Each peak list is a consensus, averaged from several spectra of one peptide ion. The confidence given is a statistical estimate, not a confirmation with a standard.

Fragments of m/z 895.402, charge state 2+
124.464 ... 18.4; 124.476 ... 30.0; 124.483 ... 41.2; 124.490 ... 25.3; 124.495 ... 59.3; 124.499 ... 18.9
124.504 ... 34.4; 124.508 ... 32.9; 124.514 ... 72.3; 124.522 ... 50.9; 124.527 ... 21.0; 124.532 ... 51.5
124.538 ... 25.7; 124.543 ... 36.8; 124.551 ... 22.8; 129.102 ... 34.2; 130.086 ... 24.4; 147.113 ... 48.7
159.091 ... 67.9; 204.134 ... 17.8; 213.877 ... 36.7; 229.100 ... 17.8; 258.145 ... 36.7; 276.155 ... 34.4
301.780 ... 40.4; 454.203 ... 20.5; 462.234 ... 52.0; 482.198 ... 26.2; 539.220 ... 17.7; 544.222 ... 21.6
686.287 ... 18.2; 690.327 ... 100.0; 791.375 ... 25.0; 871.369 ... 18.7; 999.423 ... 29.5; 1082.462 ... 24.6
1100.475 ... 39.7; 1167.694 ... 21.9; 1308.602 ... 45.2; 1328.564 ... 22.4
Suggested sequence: DAGTHGFNAQTPMWEK [0.99]
Modifications: none | Elemental formula: C78H112N22O25S | Calculated monoisotopic mass: 1788.7890 Da | Order not fixed by the main ion series: D1-H5, N8-A9, P12-M13
Peak annotations: 690.33 -> y5, 159.09 -> immonium W, 462.23 -> y3, 147.11 -> y1, 1308.60 -> y11, 1100.48 -> b11, 258.15 -> y2-H2O, 276.16 -> y2, 129.10 -> y1-H2O, 999.42 -> b10, 482.20 -> b5, 791.38 -> y6, 1082.46 -> b11-H2O, 130.09 -> y1-NH3, 1328.56 -> b13, 544.22 -> int(PMWE), 454.20 -> a5, 871.37 -> b9, 686.29 -> b7, 229.10 -> int(PM), 539.22 -> b6

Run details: Sample origin: Escherichia coli. Fragmentation type: HCD.